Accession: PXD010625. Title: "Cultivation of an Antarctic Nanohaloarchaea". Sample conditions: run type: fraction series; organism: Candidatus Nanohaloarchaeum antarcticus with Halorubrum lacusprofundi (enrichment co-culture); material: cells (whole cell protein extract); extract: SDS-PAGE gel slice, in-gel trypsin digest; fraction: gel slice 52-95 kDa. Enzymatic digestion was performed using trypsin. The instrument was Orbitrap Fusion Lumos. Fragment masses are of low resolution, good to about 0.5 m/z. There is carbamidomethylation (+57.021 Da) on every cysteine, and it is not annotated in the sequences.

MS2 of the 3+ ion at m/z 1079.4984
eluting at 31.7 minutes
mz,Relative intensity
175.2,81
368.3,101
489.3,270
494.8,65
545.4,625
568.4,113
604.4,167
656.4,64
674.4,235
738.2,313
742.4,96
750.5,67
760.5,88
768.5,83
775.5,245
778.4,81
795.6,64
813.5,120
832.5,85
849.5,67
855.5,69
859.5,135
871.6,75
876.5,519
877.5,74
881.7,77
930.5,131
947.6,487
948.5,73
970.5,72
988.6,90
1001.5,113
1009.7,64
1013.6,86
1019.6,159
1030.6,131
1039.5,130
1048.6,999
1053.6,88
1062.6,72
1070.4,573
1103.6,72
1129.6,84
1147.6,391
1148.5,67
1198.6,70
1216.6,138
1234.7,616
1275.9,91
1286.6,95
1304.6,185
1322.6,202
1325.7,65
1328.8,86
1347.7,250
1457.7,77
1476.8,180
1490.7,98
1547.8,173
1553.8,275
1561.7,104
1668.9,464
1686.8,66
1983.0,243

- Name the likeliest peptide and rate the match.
  EYAAGGDGGVAAESSPAAQAELSVTATTEPGESR
Match confidence: 0.99

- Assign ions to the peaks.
  175.2 [y1]; 545.4 [y5]; 674.4 [y6]; 775.5 [y7]; 876.5 [y8]; 947.6 [y9]; 1048.6 [y10]; 1147.6 [y11]; 1234.7 [y12]; 1347.7 [y13]; 1476.8 [y14]; 1547.8 [y15]; 778.4 [b9]; 877.5 [b10]; 948.5 [b11]; 1019.6 [b12]; 1322.6 [b15]; 1490.7 [b17]; 1561.7 [b18]; 656.4 [y6-H2O]; 1030.6 [y10-H2O]; 1129.6 [y11-H2O]; 1216.6 [y12-H2O]; 760.5 [b9-H2O]; 1304.6 [b15-H2O]; 750.5 [a9]; 849.5 [a10]; 859.5 [b10-H2O or y8-NH3]; 930.5 [b11-H2O or y9-NH3]; 1001.5 [y20^2+ or b12-H2O]

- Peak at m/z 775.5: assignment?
  The signal at m/z 775.5 corresponds to y7, namely the last 7 residues (TEPGESR), charge 1+.

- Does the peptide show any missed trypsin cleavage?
  None present.

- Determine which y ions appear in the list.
  y1, y5, y6, y7, y8, y9, y10, y11, y12, y13, y14 and y15.

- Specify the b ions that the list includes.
  b9, b10, b11, b12, b15, b17 and b18.